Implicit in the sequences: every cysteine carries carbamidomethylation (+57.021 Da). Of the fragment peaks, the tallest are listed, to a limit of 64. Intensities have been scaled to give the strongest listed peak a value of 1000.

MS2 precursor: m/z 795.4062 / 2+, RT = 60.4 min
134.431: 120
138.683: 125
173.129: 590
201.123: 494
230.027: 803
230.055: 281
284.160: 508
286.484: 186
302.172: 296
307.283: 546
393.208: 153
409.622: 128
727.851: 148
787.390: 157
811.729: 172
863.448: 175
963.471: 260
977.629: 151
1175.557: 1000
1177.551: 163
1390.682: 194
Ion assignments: 173.129 -> a2, 201.123 -> b2, 284.160 -> b3-H2O, 302.172 -> b3, 963.471 -> y7, 1175.557 -> y9
Best hit: TVTLPDAFYLMYR
ID confidence: fairly high
Mods: none | Elemental formula: C75H112N16O20S | Calculated monoisotopic mass: 1588.7960 Da | Precursor error: +1.2 ppm | Explained intensity: 47% | Cleavages seen: 4 of 12 | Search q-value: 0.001 | Species: Ixodes ricinus | Measured neutral mass: 1588.798 Da | Order not fixed by the main ion series: T1-V2, P5-D6, A7-R13

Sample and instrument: Sample origin: Ixodes ricinus. The sample: material: whole tick protein extract (pooled ticks). For digestion, trypsin was used. The measurements used Q Exactive HF as the mass spectrometer and HCD for fragmentation.